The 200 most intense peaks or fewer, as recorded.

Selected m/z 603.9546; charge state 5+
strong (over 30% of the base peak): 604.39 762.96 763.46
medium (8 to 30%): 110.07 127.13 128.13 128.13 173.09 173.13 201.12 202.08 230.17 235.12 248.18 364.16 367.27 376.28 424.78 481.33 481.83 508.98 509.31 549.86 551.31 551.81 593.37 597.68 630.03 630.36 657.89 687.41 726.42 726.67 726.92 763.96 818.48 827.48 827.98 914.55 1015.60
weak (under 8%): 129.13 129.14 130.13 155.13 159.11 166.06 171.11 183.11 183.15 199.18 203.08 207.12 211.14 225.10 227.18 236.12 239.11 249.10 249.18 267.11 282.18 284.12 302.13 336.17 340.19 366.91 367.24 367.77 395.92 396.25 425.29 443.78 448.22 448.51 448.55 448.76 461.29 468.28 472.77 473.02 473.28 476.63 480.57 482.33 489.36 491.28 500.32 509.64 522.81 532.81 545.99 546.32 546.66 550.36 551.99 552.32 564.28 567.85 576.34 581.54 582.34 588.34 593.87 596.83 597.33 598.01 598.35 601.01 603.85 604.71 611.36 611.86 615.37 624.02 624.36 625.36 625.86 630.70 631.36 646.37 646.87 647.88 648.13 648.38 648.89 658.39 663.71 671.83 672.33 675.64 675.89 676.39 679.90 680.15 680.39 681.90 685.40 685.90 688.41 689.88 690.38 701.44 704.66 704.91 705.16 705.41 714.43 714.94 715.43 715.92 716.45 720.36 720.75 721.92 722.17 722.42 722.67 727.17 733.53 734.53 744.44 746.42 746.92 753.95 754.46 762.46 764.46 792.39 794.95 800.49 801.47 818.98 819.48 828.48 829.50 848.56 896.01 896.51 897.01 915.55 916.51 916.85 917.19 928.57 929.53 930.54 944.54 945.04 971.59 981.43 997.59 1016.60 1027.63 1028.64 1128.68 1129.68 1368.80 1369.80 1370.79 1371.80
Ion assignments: 376.28 is y1 +K(+229.16) | 733.53 is y2 +K(+229.16) | 367.27 is y2++ | 848.56 is y3 +D | 424.78 is y3++ | 481.33 is y4++ +I | 549.86 is y5++ +H | 366.91 is y5+++ | 593.37 is y6++ +S | 395.92 is y6+++ | 657.89 is y7++ +E | 714.43 is y8++ +L | 476.63 is y8+++ | 762.96 is y9++ +P | 508.98 is y9+++ | 827.48 is y10++ +E | 551.99 is y10+++ | 896.01 is y11++ +H | 597.68 is y11+++ | 944.54 is y12++ +P | 630.03 is y12+++ | 663.71 is y13+++ +T | 744.44 is b5 | 914.55 is b7 +IG | 1027.63 is b8 +L | 1128.68 is b9 +T | 681.90 is b11++ +PH | 746.42 is b12++ +E | 794.95 is b13++ +P | 648.89 is y7-H2O++ | 753.95 is y9-H2O++ | 818.48 is y10-H2O++ | 716.45 is a5 | 171.11 is int. IG | 173.13 is int. SI-CO | 183.11 is int. SI-H2O | 183.15 is int. PL-CO | 201.12 is int. SI | 207.12 is int. PH-CO | 211.14 is int. PL | 225.10 is int. SH | 235.12 is int. PH | 239.11 is int. HE-CO | 249.10 is int. HE-H2O | 267.11 is int. HE | 336.17 is int. TPH | 340.19 is int. EPL | 364.16 is int. PHE | 564.28 is int. PLESH | 110.07 is immonium H | 230.17 is cleaved tag | 127.13 is reporter | 128.13 is reporter | 128.13 is reporter | 129.13 is reporter | 129.14 is reporter | 130.13 is reporter | 236.12 is int. PH M+1 | 367.24 is y5+++ M+1 | 367.77 is y2++ M+1 | 396.25 is y6+++ M+1 | 425.29 is y3++ M+1 | 481.83 is y4++ M+1 | 482.33 is y4++ M+2 | 509.31 is y9+++ M+1 | 509.64 is y9+++ M+2 | 550.36 is y5++ M+1 | 552.32 is y10+++ M+1 | 593.87 is y6++ M+1 | 598.01 is y11+++ M+1 | 598.35 is y11+++ M+2 | 630.36 is y12+++ M+1 | 630.70 is y12+++ M+2 | 658.39 is y7++ M+1 | 714.94 is y8++ M+1 | 734.53 is y2 M+1 | 746.92 is b12++ M+1 | 754.46 is y9-H2O++ M+1 | 763.46 is y9++ M+1 | 763.96 is y9++ M+2 | 764.46 is y9++ M+3 | 818.98 is y10-H2O++ M+1 | 819.48 is y10-H2O++ M+2 | 827.98 is y10++ M+1 | 828.48 is y10++ M+2 | 896.51 is y11++ M+1 | 897.01 is y11++ M+2 | 915.55 is b7 M+1 | 945.04 is y12++ M+1 | 1028.64 is b8 M+1 | 1129.68 is b9 M+1
Rank 1: (+229.16)-ISVQSIGLTPHEPLESHIDK(+229.16)K(+229.16), probability 99%
Modified residues: a TMT 6/10/11-plex tag on the N-terminus, a TMT 6/10/11-plex tag on K20 and a TMT 6/10/11-plex tag on K21 | Error: -0.2 ppm | Matched intensity: 58% | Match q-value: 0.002 | From protein: Ribosome-associated translation inhibitor RaiA (EU348_02205, A0A411DI38) | Precursor neutral mass: 3014.737 Da

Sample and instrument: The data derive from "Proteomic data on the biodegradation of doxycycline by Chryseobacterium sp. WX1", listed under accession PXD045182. Sample from Chryseobacterium sp. P567. Sample details: strain: WX1; material: cells; time: 24 h; medium: doxycycline degradation medium. Peptides were produced with trypsin as the protease. Instrument = Orbitrap Exploris 480; fragmentation = HCD.